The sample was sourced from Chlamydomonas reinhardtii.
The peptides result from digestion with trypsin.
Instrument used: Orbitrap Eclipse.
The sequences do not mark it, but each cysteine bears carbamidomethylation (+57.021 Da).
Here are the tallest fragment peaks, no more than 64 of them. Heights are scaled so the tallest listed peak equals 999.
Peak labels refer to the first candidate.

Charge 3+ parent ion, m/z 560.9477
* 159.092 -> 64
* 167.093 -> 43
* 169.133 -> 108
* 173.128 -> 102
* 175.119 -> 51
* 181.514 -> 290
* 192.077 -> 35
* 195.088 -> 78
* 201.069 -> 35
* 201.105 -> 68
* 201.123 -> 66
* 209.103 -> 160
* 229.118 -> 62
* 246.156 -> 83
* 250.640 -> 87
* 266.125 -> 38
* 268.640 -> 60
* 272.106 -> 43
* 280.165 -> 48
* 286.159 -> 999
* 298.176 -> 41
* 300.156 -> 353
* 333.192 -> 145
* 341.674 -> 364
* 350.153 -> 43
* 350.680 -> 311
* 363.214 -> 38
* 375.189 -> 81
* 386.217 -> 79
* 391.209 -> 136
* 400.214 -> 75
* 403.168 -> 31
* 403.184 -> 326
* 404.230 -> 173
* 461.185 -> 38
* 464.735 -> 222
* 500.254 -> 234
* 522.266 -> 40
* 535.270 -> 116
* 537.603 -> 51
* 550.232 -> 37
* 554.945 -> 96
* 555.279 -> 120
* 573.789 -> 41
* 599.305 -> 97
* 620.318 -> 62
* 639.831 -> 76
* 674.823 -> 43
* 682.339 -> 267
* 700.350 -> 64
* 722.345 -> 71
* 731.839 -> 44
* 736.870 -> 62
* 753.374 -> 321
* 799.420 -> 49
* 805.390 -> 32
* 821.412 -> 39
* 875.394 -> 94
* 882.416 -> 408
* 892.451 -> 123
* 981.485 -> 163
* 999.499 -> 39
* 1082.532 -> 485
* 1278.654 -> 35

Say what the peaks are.
y2 333.192 | y3 404.230 | y4 535.270 | y5 682.339 | y5²⁺ 341.674 | y6 753.374 | y7 882.416 | y8 981.485 | y9 1082.532 | y11 1278.654 | y11²⁺ 639.831 | y13²⁺ 736.870 | b2 209.103 | b3 266.125 | b4 403.184 | b6 599.305 | b6²⁺ 300.156 | b7 700.350 | b7²⁺ 350.680 | b8 799.420 | b8²⁺ 400.214 | b9²⁺ 464.735 | b10 999.499 | b10²⁺ 500.254 | b11²⁺ 573.789 | b13²⁺ 674.823 | y3-H2O 386.217 | b8-H2O²⁺ 391.209 | a4 375.189 | precursor-H2O³⁺ 554.945 | int(HG-CO) 167.093 | int(VT-CO) 173.128 | int(HG) 195.088 | int(VT) 201.123 | int(VE) 229.118 | int(PVT-H2O) 280.165 | int(PVT) 298.176 | int(AFM) 350.153 | immonium W 159.092 | precursor-H2O³⁺ isotope 555.279

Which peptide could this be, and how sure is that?
* AHGHPVTVEAFMAWK (confidence 99%)

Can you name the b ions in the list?
b2, b3, b4, b6, b7, b8, b9, b10, b11 and b13.

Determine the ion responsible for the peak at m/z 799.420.
The peak at m/z 799.420 is the ion b8, which here means the first 8 residues (AHGHPVTV), charge 1+.

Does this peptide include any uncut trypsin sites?
No.

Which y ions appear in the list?
y2, y3, y4, y5, y6, y7, y8, y9, y11 and y13.